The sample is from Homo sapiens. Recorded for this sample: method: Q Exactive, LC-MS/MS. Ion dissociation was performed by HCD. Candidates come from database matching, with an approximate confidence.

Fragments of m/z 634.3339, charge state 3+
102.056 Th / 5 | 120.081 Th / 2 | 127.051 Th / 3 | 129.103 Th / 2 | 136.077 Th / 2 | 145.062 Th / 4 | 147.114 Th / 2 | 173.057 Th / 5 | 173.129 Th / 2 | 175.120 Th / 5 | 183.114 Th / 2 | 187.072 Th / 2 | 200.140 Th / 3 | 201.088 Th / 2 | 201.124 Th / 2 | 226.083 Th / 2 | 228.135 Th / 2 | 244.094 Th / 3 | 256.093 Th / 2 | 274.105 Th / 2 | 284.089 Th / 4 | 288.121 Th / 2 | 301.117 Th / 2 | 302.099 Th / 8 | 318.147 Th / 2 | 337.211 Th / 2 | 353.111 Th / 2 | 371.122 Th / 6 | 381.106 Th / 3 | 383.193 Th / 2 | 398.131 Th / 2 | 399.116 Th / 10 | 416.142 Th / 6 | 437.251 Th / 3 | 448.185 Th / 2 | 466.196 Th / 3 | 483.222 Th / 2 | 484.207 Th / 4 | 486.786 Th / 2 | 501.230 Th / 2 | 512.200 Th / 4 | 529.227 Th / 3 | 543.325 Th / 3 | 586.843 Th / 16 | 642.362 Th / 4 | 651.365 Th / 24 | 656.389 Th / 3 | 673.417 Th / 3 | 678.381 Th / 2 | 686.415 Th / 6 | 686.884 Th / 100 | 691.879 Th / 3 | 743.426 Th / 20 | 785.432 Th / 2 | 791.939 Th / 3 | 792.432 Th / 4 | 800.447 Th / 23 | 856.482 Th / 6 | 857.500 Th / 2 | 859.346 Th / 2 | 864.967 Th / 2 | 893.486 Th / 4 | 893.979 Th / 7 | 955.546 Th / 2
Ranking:
1. N(+0.98)GENIAESLVAEGLATRR - 0.99
Mods: deamidation on N1; Chemical formula: C78H133N25O30; Calculated monoisotopic mass: 1899.9650 Da; Mass error: +7.8 ppm; Explained intensity: 81%; Organism: Homo sapiens; Precursor neutral mass: 1899.980 Da
Annotated peaks: 686.884 y13++ | 651.365 y12++ | 800.447 y15++ | 743.426 y14++ | 586.843 y11++ | 399.116 b4-NH3 | 302.099 b3 | 416.142 b4 | 173.057 b2 | 175.120 y1 | 102.056 Imm-E | 512.200 b5-NH3 | 284.089 b3-H2O | 893.486 y17++ | 642.362 y12-H2O++ | 145.062 a2 | 200.140 int. NI-CO | 244.094 int. EN | 791.939 y15-NH3++ | 673.417 y6 | 437.251 y8++ | 529.227 b5 | 543.325 y10++ | 656.389 y6-NH3 | 486.786 y9++ | 337.211 y6++ | 864.967 y16++ | 274.105 a3 | 501.230 a5 | 301.117 int. GEN | 187.072 int. GE | 201.088 int. AE | 288.121 int. AES | 226.083 int. EN-H2O | 201.124 int. SL | 173.129 int. SL-CO | 398.131 b4-H2O | 228.135 int. NI | 785.432 y7-NH3 | 183.114 int. SL-H2O